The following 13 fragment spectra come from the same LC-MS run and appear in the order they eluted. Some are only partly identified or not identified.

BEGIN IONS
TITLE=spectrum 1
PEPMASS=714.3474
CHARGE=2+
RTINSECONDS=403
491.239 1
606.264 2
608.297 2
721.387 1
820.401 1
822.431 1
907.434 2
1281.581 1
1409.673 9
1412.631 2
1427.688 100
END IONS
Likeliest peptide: KTQYSLTDDQTK
How sure: probable, 90%
Next best: none close
Modifications: none
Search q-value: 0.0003
Order not fixed by the main ion series: K1-Y4, D9-T11
Labelled peaks: 491.239 (y4) | 606.264 (y5) | 608.297 (b5) | 721.387 (b6) | 820.401 (y7) | 822.431 (b7) | 907.434 (y8) | 1281.581 (b11) | 1427.688 (parent)

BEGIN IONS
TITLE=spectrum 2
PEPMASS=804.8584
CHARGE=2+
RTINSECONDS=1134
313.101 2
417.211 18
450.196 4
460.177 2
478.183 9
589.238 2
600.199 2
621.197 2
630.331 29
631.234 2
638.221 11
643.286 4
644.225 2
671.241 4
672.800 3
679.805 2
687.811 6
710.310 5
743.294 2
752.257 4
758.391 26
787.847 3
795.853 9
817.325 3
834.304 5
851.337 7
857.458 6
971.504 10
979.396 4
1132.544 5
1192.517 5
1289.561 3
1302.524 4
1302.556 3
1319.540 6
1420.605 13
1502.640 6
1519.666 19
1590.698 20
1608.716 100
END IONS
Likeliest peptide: YANEC(cam)NVQGRPMVA
How sure: confident, 99%
Next best: none close
Modifications: carbamidomethylation on C5
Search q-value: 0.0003
Order not fixed by the main ion series: Y1-A2, N3-E4, G9-R10
Labelled peaks: 417.211 (y4) | 450.196 (a4) | 460.177 (b4-18) | 478.183 (b4) | 621.197 (b5-17) | 630.331 (y6) | 638.221 (b5) | 687.811 (y12^2) | 752.257 (b6) | 758.391 (y7) | 795.853 (parent-18^2) | 834.304 (b7-17) | 851.337 (b7) | 857.458 (y8) | 971.504 (y9) | 979.396 (b8) | 1192.517 (b10) | 1289.561 (b11) | 1420.605 (b12) | 1502.640 (b13-17) | 1519.666 (b13) | 1608.716 (parent)

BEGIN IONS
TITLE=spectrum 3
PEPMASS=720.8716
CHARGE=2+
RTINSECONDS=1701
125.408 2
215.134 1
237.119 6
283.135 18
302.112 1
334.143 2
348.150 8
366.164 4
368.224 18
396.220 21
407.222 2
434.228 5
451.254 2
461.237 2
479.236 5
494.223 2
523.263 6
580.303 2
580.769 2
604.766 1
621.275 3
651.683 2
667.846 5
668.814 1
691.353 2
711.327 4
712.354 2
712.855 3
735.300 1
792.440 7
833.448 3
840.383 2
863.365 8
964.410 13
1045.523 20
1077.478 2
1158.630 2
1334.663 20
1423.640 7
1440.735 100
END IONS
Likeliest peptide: PANIPDTNAISATR
How sure: possible, 55%
Next best: none of these, possible, 45%
Labelled peaks: 283.135 (b3) | 368.224 (a4) | 396.220 (b4) | 434.228 (y4) | 523.263 (y10^2) | 691.353 (b7-18) | 712.354 (parent-17^2) | 712.855 (parent-17^2+i) | 833.448 (y8) | 1045.523 (y10) | 1158.630 (y11) | 1440.735 (parent)

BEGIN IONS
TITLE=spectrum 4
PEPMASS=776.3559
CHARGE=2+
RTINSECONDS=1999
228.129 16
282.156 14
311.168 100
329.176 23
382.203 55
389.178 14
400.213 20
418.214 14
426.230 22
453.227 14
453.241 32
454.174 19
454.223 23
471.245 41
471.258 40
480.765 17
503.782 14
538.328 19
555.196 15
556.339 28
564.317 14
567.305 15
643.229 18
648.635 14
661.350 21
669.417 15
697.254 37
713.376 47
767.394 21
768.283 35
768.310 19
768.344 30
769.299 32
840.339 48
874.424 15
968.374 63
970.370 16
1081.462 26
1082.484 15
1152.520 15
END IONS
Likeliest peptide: (cam)-GLTAAIEAADQM(ox)C(cam)K
How sure: likely, 70%
Next best: none of these, unlikely, 30%
Labelled peaks: 228.129 (b2) | 311.168 (b3-18) | 329.176 (b3) | 382.203 (b4-18) | 400.213 (b4) | 453.241 (b5-18) | 454.174 (y3) | 471.258 (b5) | 697.254 (y5) | 713.376 (b7) | 768.310 (y6) | 968.374 (y8) | 1081.462 (y9) | 1152.520 (y10)

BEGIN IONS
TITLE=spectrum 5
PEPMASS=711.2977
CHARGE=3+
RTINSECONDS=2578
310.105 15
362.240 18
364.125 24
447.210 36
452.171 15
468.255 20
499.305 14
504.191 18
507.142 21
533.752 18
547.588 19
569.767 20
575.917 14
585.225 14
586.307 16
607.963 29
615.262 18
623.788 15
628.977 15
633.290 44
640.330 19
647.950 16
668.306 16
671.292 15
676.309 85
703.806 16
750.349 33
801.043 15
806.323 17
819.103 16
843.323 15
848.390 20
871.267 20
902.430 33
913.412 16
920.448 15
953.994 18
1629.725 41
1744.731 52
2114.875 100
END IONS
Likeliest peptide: GDNTDMYAQAYFDYDSKK
How sure: likely, 80%
Next best: none of these, unlikely, 20%
Labelled peaks: 362.240 (y3) | 623.788 (y10-18^2) | 640.330 (y5) | 668.306 (y11^2) | 902.430 (y7) | 1629.725 (y13) | 1744.731 (y14)

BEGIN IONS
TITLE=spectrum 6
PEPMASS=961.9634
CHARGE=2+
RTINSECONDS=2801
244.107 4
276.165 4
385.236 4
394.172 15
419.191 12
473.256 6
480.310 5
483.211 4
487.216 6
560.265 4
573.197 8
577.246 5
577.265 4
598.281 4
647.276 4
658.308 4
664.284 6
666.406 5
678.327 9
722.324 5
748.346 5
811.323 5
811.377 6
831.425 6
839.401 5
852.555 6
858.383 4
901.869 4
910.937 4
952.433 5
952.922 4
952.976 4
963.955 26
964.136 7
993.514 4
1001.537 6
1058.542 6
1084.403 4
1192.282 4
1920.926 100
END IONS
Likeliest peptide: (cam)-VFDGTSSNGPLLGQVC(cam)SK
How sure: possible, 40%
Next best: none of these, possible, 60%
Labelled peaks: 276.165 (a2) | 394.172 (y3) | 419.191 (b3) | 577.265 (b5) | 664.284 (b6) | 678.327 (y6) | 952.976 (parent-18^2) | 1001.537 (y9) | 1058.542 (y10)

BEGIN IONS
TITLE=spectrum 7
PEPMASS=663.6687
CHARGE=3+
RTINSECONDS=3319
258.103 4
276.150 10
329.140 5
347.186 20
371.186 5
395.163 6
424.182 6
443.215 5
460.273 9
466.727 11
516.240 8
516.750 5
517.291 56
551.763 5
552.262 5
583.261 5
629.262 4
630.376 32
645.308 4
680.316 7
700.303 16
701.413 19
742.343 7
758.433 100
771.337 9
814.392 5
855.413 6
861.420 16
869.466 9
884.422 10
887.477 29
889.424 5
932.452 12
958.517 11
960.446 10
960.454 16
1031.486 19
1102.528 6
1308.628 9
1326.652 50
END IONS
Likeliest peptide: FLAGHESFAAAEGAIGIAEK
How sure: confident, 99%
Next best: none close
Modifications: none
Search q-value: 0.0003
Order not fixed by the main ion series: F1-S7, E19-K20
Labelled peaks: 276.150 (y2) | 329.140 (int AAEG) | 347.186 (y3) | 371.186 (int EGAI) | 395.163 (int AGHE) | 460.273 (y4) | 516.240 (b10^2) | 517.291 (y5) | 551.763 (b11^2) | 552.262 (b11^2+i) | 630.376 (y6) | 680.316 (b14^2) | 701.413 (y7) | 742.343 (b7) | 758.433 (y8) | 861.420 (a8) | 869.466 (y9-18) | 887.477 (y9) | 889.424 (b8) | 932.452 (a9) | 958.517 (y10) | 960.454 (b9) | 1031.486 (b10) | 1102.528 (b11)

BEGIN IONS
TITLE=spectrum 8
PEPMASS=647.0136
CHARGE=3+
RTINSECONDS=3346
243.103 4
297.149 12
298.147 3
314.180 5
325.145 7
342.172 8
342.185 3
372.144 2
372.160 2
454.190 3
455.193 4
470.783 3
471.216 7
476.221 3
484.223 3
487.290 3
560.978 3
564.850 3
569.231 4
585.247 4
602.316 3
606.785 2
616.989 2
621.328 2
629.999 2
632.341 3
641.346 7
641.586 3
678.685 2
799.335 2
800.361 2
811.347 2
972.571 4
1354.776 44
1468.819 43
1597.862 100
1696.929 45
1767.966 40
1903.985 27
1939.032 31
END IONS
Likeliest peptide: GNAVENPERPFVAILGGAK
How sure: probable, 90%
Next best: none close
Modifications: none
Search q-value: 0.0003
Order not fixed by the main ion series: G1-N2, P7-E8, R9-K19
Labelled peaks: 314.180 (y4-18) | 325.145 (b4-17) | 342.172 (b4) | 454.190 (b5-17) | 471.216 (b5) | 564.850 (y11^2) | 811.347 (b8) | 1354.776 (y13) | 1468.819 (y14) | 1597.862 (y15) | 1696.929 (y16) | 1767.966 (y17) | 1939.032 (parent)

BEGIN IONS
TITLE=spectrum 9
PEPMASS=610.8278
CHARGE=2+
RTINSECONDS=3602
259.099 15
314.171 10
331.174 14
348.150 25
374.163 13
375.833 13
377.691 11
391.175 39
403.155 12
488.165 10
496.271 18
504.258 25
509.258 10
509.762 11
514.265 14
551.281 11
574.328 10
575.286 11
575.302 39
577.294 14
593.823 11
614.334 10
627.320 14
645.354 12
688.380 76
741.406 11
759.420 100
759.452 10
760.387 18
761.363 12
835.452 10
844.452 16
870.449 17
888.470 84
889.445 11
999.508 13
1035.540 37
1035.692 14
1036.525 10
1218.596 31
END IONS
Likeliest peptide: ALFEALALDEK at M+1
How sure: confident, 99%
Next best: none close
Modifications: none
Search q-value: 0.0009
Order not fixed by the main ion series: A1-L2, D9-K11
Labelled peaks: 314.171 (int EAL) | 348.150 (int FEA) | 374.163 (y3-17) | 391.175 (y3) | 504.258 (y4) | 509.258 (y9-18^2) | 509.762 (y9-17^2) | 514.265 (b5-18) | 575.302 (y5) | 645.354 (b6) | 688.380 (y6) | 741.406 (y7-18) | 759.420 (y7) | 870.449 (y8-18) | 888.470 (y8) | 1035.540 (y9)

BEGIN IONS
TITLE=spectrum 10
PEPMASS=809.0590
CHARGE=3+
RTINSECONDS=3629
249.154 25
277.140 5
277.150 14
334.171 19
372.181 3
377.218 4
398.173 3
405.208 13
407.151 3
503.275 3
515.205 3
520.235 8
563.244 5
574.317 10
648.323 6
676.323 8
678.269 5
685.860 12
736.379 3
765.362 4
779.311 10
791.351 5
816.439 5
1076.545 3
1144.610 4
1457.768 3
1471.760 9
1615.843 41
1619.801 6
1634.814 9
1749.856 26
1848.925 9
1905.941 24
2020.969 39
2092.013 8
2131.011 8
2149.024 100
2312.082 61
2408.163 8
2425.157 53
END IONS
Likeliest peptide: not identified

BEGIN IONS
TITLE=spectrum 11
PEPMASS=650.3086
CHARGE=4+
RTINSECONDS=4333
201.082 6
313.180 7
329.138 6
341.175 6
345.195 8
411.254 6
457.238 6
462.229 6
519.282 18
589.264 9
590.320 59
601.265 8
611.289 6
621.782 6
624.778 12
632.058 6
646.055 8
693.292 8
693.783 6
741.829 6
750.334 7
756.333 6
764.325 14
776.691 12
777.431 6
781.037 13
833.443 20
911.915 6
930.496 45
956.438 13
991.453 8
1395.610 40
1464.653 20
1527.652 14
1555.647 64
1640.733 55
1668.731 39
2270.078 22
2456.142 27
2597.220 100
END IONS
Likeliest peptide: unassigned

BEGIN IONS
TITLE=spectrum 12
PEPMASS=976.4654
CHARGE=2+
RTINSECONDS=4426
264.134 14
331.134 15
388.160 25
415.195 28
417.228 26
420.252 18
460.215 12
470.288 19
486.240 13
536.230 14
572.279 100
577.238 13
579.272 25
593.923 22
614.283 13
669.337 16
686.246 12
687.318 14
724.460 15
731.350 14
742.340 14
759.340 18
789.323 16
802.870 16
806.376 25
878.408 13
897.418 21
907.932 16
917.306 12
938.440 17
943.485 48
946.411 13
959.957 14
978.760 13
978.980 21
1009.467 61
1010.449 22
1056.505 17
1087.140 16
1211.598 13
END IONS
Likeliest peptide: SWGIGAPSSVNPGYC(cam)VSLT
How sure: likely, 80%
Next best: none of these, unlikely, 20%
Labelled peaks: 331.134 (b3) | 572.279 (b6) | 577.238 (int PGYC(cam)V) | 579.272 (y5) | 669.337 (b7) | 742.340 (y6) | 878.408 (y8-18) | 1010.449 (y9) | 1056.505 (b11)

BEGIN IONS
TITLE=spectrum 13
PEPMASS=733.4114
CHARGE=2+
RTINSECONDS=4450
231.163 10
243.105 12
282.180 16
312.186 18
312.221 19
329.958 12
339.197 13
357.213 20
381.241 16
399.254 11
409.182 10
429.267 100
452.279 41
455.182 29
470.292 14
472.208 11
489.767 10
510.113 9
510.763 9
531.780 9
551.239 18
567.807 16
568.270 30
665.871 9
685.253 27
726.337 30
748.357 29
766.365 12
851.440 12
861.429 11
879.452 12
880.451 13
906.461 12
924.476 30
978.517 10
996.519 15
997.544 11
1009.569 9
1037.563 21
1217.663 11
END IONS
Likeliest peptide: VVISAPAGNDLPTIV
How sure: probable, 90%
Next best: none close
Modifications: none
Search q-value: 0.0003
Order not fixed by the main ion series: V1-I3, P6-D10, P12-V15
Labelled peaks: 243.105 (int AGN) | 312.186 (int LPT) | 312.221 (b3) | 381.241 (b4-18) | 399.254 (b4) | 429.267 (y4) | 452.279 (b5-18) | 455.182 (int PAGND) | 470.292 (b5) | 568.270 (int PAGNDL) | 906.461 (b10-18) | 924.476 (b10) | 978.517 (y10-18) | 996.519 (y10) | 1037.563 (b11) | 1217.663 (b13-18)

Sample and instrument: The digesting enzyme was trypsin.